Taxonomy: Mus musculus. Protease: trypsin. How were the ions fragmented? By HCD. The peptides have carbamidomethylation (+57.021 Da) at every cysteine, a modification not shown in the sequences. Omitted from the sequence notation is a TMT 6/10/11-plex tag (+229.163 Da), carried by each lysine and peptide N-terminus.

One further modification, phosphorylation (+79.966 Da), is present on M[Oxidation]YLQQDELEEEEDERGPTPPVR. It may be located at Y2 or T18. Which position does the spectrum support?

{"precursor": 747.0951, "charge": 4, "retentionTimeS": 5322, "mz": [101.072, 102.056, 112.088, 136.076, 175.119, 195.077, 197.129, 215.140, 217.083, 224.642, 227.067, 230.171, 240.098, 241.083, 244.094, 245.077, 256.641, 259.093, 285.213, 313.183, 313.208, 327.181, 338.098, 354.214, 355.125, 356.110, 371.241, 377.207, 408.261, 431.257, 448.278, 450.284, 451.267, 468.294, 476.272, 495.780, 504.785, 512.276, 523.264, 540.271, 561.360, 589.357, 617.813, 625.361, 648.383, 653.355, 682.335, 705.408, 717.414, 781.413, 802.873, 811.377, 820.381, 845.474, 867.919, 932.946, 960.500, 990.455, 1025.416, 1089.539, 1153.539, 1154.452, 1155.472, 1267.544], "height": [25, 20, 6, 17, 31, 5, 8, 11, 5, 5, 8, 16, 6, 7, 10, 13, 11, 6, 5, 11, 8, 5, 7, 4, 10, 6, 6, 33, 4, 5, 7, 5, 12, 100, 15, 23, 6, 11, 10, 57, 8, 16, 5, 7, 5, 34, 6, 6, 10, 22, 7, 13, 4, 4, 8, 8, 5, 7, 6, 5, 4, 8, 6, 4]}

T18 is the modified position, so the peptide reads M[Oxidation]YLQQDELEEEEDERGPT[Phospho]PPVR. Localization to T18 is in line with b2 at 540.271, b3 at 653.355 and b4 at 781.413; localization to Y2 is not.

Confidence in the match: almost certain
What each peak is: y4 = 468.294 | b2 = 540.271 | b3 = 653.355 | b1 = 377.207 | y1 = 175.119 | imm Q = 101.072 | y9-H3PO4++ = 495.780 | b4 = 781.413 | imm E = 102.056 | imm Y = 136.076 | b3-CH4SO = 589.357 | intact tag = 230.171 | b2-CH4SO = 476.272 | int(DE) = 245.077 | y14-H3PO4++ = 811.377 | y4-NH3 = 451.267 | a2 = 512.276 | int(QD) = 244.094 | b4-CH4SO = 717.414 | int(DE-H2O) = 227.067 | y15-H3PO4++ = 867.919 | int(PV) = 197.129 | int(EE-H2O) = 241.083 | a3 = 625.361 | y7-H3PO4 = 705.408 | y3 = 371.241 | y12-H3PO4++ = 682.335 | imm R-NH3 = 112.088 | int(EE) = 259.093 | b6-CH4SO = 960.500 | y8-H3PO4++ = 431.257 | b7-CH4SO = 1089.539 | y4-H2O = 450.284 | y11-H3PO4++ = 617.813 | int(DE-CO) = 217.083 | y6-H3PO4 = 648.383 | y3-NH3 = 354.214 | b5-CH4SO = 845.474 | b7 = 1153.539